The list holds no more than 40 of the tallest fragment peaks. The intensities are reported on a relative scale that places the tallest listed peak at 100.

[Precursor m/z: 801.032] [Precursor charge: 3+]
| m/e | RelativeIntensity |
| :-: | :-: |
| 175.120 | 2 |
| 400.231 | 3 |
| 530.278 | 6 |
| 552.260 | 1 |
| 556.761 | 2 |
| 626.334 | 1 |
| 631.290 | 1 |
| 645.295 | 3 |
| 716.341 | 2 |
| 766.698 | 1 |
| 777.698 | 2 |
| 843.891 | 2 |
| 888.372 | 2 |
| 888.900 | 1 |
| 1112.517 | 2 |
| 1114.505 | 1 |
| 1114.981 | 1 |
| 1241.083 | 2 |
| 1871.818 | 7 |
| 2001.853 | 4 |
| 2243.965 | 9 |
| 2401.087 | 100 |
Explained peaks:
ion	m/z
y1 +R	175.120
y4 +GPA	400.231
y6 +PE	626.334
y10	1112.517
y10²⁺	556.761
y17	1871.818
b4	530.278
b6 +GE	716.341
b9²⁺ +C(+71.04)GR	552.260
b11²⁺ +GE	645.295
b17	2001.853
prec	2401.087
Best match: (+229.16)-GGAN(+0.98)GEC(+71.04)GRGEPQC(+71.04)SPEGPAR [0.85]
Elemental formula: C92[13C]4H154N31[15N]O36S2 | Monoisotopic mass: 2400.0749 Da | Intensity explained: 86% | Backbone bonds with an ion: 7 of 20 | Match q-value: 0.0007 | Species: Mus musculus

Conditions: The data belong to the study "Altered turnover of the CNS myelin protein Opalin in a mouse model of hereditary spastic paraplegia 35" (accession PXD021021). This one is from Mus musculus. Protein digestion was performed with trypsin. Run on LTQ Orbitrap Velos. The peak lists were processed by MaxQuant, which moves fragments of known charge to their 1+ m/z.